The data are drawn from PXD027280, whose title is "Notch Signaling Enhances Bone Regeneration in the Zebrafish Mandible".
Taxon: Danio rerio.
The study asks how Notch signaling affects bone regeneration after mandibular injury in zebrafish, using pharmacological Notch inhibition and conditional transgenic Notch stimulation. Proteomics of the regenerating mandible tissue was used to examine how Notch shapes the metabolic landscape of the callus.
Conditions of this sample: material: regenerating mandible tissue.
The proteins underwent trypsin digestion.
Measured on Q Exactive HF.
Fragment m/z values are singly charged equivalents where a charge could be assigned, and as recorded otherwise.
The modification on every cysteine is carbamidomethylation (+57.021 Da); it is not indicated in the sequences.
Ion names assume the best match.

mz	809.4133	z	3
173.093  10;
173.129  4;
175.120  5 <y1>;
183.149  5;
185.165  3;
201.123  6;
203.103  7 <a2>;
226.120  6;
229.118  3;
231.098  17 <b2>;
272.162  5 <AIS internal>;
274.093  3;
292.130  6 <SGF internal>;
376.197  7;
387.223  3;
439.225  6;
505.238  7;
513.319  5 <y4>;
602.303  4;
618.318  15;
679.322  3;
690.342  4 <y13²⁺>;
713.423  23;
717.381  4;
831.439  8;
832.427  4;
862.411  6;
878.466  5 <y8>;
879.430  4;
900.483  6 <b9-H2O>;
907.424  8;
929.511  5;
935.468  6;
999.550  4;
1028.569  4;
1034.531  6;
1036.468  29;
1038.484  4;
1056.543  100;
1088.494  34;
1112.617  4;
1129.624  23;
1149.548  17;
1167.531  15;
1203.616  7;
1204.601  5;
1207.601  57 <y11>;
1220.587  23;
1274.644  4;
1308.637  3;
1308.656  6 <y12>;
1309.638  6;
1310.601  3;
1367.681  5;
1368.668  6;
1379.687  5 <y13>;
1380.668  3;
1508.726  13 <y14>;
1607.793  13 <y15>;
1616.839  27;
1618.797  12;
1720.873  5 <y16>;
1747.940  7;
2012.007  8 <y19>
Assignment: TEAISGFLVEATPTMGGHNPIQR (probable)
Modifications: none | Intensity explained: 25% | Observed mass: 2425.218 Da | Order not shown by the fragments: T1-E2, A3-I4, S5-F7, P13-M15, G16-N19, P20-Q22